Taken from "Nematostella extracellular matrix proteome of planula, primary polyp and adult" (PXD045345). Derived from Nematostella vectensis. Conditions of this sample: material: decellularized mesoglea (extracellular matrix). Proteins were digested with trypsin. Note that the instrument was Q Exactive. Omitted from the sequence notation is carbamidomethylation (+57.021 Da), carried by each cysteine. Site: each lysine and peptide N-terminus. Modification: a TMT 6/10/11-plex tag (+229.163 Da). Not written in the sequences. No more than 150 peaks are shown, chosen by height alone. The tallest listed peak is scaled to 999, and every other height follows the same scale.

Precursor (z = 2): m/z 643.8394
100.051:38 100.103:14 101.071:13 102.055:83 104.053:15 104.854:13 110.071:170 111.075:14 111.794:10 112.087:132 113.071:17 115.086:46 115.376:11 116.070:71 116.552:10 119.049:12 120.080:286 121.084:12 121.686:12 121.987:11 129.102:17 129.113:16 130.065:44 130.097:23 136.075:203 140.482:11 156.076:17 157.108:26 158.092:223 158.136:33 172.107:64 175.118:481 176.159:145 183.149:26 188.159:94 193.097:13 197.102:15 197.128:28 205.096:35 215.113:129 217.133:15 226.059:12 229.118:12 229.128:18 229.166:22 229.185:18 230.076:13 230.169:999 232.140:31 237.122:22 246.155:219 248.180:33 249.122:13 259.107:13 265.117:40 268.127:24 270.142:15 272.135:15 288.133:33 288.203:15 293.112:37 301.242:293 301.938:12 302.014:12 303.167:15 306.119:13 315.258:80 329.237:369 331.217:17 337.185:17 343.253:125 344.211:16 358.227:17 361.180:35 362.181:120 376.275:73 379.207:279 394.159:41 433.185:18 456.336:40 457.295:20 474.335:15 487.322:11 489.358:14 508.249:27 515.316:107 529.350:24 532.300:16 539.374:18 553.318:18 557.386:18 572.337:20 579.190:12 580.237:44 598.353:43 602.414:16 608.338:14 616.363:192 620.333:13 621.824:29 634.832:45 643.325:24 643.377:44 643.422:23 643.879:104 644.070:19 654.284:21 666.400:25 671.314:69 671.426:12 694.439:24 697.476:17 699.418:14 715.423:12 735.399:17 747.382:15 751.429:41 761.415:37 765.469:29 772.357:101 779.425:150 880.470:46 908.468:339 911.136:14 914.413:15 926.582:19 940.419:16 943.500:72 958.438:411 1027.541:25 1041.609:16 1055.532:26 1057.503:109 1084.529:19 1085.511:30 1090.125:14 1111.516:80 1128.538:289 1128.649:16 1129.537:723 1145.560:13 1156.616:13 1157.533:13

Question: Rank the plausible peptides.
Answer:
* VWTYEFGR	firm, 99%

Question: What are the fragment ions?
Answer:
m/z 102.055: immonium E
m/z 112.087: immonium R-17
m/z 120.080: immonium F
m/z 121.084: immonium F 13C
m/z 129.113: immonium R
m/z 136.075: immonium Y
m/z 157.108: y1-18
m/z 158.092: y1-17
m/z 175.118: y1
m/z 205.096: FG internal
m/z 215.113: y2-17
m/z 230.169: intact tag
m/z 232.140: y2
m/z 237.122: TY-28 internal
m/z 265.117: TY internal
m/z 288.133: WT internal
m/z 293.112: YE internal
m/z 301.242: a1
m/z 329.237: b1
m/z 362.181: y3-17
m/z 379.207: y3
m/z 394.159: TYE internal
m/z 487.322: a2
m/z 508.249: y4
m/z 515.316: b2
m/z 580.237: WTYE internal
m/z 598.353: b3-18
m/z 616.363: b3
m/z 634.832: p-18(2+)
m/z 654.284: y5-17
m/z 671.314: y5
m/z 751.429: a4
m/z 761.415: b4-18
m/z 772.357: y6
m/z 779.425: b4
m/z 880.470: a5
m/z 908.468: b5
m/z 940.419: y7-18
m/z 958.438: y7
m/z 1027.541: a6
m/z 1055.532: b6